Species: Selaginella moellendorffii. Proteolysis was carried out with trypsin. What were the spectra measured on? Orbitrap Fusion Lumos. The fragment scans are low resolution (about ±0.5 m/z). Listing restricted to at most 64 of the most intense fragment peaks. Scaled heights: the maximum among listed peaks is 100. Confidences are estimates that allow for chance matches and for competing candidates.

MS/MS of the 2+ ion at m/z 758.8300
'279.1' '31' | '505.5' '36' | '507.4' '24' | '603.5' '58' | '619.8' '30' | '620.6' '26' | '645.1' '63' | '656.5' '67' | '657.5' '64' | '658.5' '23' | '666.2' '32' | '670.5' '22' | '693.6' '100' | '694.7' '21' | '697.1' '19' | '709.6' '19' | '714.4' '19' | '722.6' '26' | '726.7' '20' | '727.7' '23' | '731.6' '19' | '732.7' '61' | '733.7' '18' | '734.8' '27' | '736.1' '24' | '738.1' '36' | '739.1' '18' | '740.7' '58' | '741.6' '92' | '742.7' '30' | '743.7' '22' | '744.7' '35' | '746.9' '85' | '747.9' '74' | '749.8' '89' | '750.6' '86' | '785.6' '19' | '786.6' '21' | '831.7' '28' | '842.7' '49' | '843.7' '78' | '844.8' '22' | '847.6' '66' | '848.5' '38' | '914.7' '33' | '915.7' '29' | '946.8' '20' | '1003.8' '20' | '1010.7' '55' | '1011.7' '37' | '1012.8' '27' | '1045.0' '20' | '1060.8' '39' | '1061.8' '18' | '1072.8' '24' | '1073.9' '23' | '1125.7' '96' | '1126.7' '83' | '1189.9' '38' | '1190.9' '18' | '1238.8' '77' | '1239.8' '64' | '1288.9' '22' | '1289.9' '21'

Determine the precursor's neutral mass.
Computed: 1515.645 Da. Method: (m/z − 1.00728) × 2.

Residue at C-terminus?
Lysine (K)

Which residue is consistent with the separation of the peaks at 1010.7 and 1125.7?
The step is 115.0; aspartate (D) has residue mass 115.0 and matches it.

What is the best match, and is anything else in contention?
MFIDYDEPETEK
Assignment confidence: 99%

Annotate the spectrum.
y5 603.5
y6 732.7
y7 847.6
y8 1010.7
y9 1125.7
y10 1238.8
y11(2+) 693.6
b4 507.4
b5 670.5
b6 785.6
b7 914.7
precursor-H2O(2+) 749.8
y6 M+1 733.7
y7 M+1 848.5
y9 M+1 1126.7
y10 M+1 1239.8

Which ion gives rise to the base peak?
m/z 693.6 is identified as y11(2+), representing the last 11 residues (FIDYDEPETEK), charge 2+.

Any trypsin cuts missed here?
None were missed.

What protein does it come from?
Aconitate hydratase (SELMODRAFT_133937, D8T7Z2), residues 354 to 365.